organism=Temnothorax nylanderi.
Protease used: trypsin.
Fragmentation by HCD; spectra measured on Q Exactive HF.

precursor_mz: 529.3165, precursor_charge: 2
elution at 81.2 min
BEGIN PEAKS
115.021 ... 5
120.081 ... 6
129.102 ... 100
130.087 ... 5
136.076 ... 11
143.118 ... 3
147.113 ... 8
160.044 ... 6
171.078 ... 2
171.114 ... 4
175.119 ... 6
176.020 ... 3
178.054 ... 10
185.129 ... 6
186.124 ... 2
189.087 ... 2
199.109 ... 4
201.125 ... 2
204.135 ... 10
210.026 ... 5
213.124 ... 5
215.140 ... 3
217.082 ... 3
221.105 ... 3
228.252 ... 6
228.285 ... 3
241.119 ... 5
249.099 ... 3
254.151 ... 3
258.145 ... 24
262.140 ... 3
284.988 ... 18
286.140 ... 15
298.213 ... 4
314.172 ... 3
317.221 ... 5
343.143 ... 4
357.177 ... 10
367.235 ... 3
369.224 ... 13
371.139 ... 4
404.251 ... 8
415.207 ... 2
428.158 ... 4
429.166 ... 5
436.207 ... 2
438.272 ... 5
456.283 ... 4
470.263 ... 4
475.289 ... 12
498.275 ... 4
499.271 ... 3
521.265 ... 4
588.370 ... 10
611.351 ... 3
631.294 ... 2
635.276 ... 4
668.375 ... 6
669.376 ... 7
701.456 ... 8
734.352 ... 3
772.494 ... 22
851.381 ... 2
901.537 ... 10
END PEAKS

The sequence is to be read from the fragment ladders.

The neutral mass is 1056.618 Da for the 2+ precursor at m/z 529.3165.

y series read C-terminus first; origin at water plus a proton (19.018):
y1 147.113: +128.095 = K
y2 204.135: +57.022 = G
y3 317.221: +113.086 = L/I
y4 404.251: +87.030 = S
y5 475.289: +71.038 = A
y6 588.370: +113.081 = L/I
y7 701.456: +113.086 = L/I
y8 772.494: +71.038 = A
y9 901.537: +129.043 = E
MH+ - last y ion: 156.09 = V with the terminal +57.02

b ladder, read from the N-terminal end, beginning with a proton (1.007):
b2 286.140: +285.133 = perhaps E + R, or V + W (order unknown)
b3 357.177: +71.037 = A
b4 470.263: +113.086 = L/I

The peptide in the match is [Carbamidomethyl]-VEALIASIGK, at 1056.618 Da by calculation. The steps do not tell L from I, so the letters chosen there are not shown by the ladders.

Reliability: probable
Fragment annotation:
147.113  y_1
204.135  y_2
317.221  y_3
404.251  y_4
475.289  y_5
588.370  y_6
701.456  y_7
772.494  y_8
901.537  y_9
286.140  b_2
357.177  b_3
470.263  b_4
130.087  y_1-NH3
186.124  y_2-H2O
129.102  a_1
258.145  a_2
143.118  internal IG-CO
171.114  internal IG
185.129  internal AL
201.125  internal SI
298.213  internal ALI
314.172  internal EAL